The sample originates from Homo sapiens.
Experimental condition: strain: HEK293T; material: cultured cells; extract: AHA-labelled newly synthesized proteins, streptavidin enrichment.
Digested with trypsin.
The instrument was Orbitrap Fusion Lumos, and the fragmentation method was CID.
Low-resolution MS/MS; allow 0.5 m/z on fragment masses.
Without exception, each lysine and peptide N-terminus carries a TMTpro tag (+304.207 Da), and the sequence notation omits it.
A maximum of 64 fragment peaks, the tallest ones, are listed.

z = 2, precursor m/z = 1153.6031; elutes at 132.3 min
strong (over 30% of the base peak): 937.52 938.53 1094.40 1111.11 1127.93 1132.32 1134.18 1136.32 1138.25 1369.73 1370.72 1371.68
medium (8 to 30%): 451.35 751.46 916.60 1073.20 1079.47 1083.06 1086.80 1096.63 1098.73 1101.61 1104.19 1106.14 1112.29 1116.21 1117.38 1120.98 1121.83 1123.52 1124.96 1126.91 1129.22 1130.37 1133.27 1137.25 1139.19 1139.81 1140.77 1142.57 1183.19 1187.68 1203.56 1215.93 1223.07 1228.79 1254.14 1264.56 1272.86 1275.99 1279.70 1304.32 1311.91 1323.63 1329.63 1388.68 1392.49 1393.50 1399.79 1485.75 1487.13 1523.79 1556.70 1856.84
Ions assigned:
m/z 451.35: y1 +K
m/z 1272.86: y7
m/z 1369.73: y8 +P
m/z 751.46: b4
m/z 937.52: b6 +AD
m/z 938.53: b6 M+1
Assignment: EFGIADPDEIMWFK
Certainty: fairly confident, 90%
Modified residues: only the fixed ones
Elemental formula: C96[13C]14H162N18[15N]4O29S
Precursor mass error: -1.4 ppm
Backbone bonds with an ion: 4 of 13
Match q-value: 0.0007
Taxon: Homo sapiens
Order not fixed by the main ion series: E1-I4, A5-D6, D8-F13